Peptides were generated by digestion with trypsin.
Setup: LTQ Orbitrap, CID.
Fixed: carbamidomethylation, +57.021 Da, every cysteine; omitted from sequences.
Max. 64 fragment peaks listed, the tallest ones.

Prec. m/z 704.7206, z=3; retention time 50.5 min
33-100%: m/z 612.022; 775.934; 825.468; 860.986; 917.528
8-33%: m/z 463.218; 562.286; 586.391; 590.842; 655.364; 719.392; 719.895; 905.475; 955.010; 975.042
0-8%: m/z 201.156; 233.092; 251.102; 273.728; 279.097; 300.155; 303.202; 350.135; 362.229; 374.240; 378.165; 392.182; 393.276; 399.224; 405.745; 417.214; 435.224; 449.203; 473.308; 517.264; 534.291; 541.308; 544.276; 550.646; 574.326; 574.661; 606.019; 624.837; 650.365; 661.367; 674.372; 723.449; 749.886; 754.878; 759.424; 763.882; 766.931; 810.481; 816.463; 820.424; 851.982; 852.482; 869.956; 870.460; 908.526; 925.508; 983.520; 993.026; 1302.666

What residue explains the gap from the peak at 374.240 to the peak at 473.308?
gap=99.068; residue=valine (V); residue mass=99.068

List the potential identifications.
#1 YDIAVIQEVRDSHLVAVGK [high, 99%]

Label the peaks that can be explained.
* 251.102 = a2
* 279.097 = b2
* 300.155 = internal DIA
* 303.202 = y3
* 362.229 = y7^2+
* 374.240 = y4
* 392.182 = b3
* 399.224 = internal DIAV
* 405.745 = y8^2+
* 435.224 = a4
* 463.218 = b4
* 473.308 = y5
* 534.291 = a5
* 541.308 = y10^2+
* 544.276 = b5-H2O
* 562.286 = b5
* 574.326 = y16^3+
* 574.661 = y16^3+ M+1
* 586.391 = y6
* 590.842 = y11^2+
* 612.022 = y17^3+
* 650.365 = y18^3+
* 655.364 = y12^2+
* 719.392 = y13^2+
* 719.895 = y13^2+ M+1
* 723.449 = y7
* 754.878 = b13-H2O^2+
* 763.882 = b13^2+
* 766.931 = y14-H2O^2+
* 775.934 = y14^2+
* 810.481 = y8
* 816.463 = y15-H2O^2+
* 820.424 = b14^2+
* 825.468 = y15^2+
* 851.982 = y16-H2O^2+
* 852.482 = y16-NH3^2+
* 860.986 = y16^2+
* 869.956 = b15^2+
* 870.460 = b15^2+ M+1
* 905.475 = b16^2+
* 908.526 = y17-H2O^2+
* 917.528 = y17^2+
* 925.508 = y9
* 955.010 = b17^2+
* 975.042 = y18^2+
* 983.520 = b18^2+
* 1302.666 = b11